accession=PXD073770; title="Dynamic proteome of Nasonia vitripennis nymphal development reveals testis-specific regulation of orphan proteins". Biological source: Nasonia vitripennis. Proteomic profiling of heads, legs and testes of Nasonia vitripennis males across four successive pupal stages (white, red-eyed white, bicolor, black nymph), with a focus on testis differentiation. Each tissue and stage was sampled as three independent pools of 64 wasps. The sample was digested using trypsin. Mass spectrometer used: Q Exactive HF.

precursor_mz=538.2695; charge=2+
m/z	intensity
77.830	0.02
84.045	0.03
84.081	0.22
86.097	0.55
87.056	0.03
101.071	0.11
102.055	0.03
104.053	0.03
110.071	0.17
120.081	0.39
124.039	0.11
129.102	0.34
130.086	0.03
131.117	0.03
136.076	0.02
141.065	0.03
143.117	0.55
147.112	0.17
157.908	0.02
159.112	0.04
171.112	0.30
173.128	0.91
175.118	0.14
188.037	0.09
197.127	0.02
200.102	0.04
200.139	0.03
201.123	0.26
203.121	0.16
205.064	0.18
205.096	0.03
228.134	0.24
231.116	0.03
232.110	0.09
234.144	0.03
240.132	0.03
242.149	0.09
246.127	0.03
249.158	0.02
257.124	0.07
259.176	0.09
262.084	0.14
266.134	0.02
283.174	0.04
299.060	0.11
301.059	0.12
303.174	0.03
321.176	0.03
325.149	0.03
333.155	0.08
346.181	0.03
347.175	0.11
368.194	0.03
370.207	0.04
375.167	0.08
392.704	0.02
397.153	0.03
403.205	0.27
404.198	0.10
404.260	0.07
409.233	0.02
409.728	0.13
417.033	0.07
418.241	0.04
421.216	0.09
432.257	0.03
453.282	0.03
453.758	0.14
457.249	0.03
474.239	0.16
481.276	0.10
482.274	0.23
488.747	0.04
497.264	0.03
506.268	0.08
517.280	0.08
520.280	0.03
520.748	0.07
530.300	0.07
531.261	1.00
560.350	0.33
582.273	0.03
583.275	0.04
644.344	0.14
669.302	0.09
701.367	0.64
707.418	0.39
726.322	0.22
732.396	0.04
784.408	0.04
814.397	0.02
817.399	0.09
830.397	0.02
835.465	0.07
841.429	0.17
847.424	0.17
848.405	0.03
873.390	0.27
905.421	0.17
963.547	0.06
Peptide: GIGM[+15.9949]GLGAGGNR 99%
Molecular formula: C42H74N16O15S
Calculated monoisotopic mass: 1074.5240 Da
Precursor mass error: +0.4 ppm
Share of listed intensity explained: 38%
Bonds covered: 9 of 11
Residues the ladder does not order: G1-I2, G10-N11
Annotation:
* 86.10 = imm L/I
* 87.06 = imm N
* 104.05 = imm M
* 143.12 = a(2)
* 171.11 = b(2)
* 175.12 = y(1)
* 200.14 = a(3)
* 228.13 = b(3)
* 262.08 = internal-GM[+15.9949]G
* 266.13 = y(6)(2+)
* 346.18 = y(3)
* 347.18 = a(4)
* 368.19 = b(5)-CH4SO
* 375.17 = b(4)
* 403.21 = y(4)
* 474.24 = y(5)
* 481.28 = b(6)-CH4SO
* 506.27 = parent-CH4SO(2+)
* 531.26 = y(6)
* 644.34 = y(7)
* 701.37 = y(8)
* 848.41 = y(9)
* 905.42 = y(10)
Probably co-isolated: LGAQFGVTRK (2+), giving y(1) 147.11, b(3) 242.15, b(4) 370.21, y(3) 404.26, y(5) 560.35, y(6) 707.42